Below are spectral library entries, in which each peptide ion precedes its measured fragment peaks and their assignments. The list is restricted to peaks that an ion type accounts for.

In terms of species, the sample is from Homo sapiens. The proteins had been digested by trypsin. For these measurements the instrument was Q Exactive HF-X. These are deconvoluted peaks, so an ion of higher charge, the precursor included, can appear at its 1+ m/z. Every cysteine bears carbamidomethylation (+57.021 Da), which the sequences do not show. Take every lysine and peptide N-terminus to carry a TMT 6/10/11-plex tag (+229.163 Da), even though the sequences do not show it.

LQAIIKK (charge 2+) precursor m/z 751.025
	(101.0711,210) = Q immonium
	(230.1708,10000) = tag ion
	(315.2603,4558) = a1
	(343.2552,7065) = b1
	(376.2766,4443) = y1
	(471.3137,244) = b2
	(542.3503,199) = b3
	(627.4401,196) = a4
	(655.4358,242) = b4
	(733.5353,226) = y2
	(1501.0472,3367) = precursor
ID confidence: 0.95

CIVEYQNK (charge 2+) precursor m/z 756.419
	(136.0761,381) = Y immonium
	(230.1709,10000) = tag ion
	(362.2068,1740) = a1
	(376.2767,1798) = y1
	(390.2017,5005) = b1
	(473.2935,230) = y2-NH3
	(475.2912,1334) = a2
	(490.3192,1454) = y2
	(503.2860,2637) = b2
	(601.3527,341) = y3-NH3
	(602.3552,2045) = b3
	(618.3780,1024) = y3
	(703.4028,484) = a4
	(731.3986,3042) = b4
	(747.4141,201) = precursor-H2O²⁺
	(781.4423,1738) = y4
	(866.4651,319) = a5
	(892.4746,202) = y5-H2O
	(894.4626,882) = b5
	(910.4863,1454) = y5
	(1009.5547,1099) = y6
	(1022.5193,680) = b6
	(1122.6389,752) = y7
	(1511.8326,6201) = precursor
ID confidence: 0.99